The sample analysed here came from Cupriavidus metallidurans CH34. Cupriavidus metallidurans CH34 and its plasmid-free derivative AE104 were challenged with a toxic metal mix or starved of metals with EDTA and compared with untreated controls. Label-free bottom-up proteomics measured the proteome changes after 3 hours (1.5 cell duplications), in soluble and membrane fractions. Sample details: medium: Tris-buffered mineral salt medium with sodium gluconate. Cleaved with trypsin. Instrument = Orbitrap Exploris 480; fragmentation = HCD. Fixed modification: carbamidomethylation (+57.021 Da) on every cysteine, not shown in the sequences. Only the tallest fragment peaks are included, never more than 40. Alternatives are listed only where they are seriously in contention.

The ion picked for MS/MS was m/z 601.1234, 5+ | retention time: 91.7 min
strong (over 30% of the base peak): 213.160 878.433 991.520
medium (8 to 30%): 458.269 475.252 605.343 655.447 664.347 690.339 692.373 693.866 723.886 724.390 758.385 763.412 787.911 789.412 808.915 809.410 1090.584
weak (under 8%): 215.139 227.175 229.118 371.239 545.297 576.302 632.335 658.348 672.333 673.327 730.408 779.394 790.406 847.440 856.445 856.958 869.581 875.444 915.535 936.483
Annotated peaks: 227.18 (b2), 475.25 (y5), 576.30 (y6), 672.33 (y7-18), 673.33 (y7-17), 690.34 (y7), 789.41 (y8), 847.44 (b17-17^2), 936.48 (y9)
Hits: {"ILKGEKPGAIASQTSDNLELFVNTGAAEK": 0.60, "other": 0.40}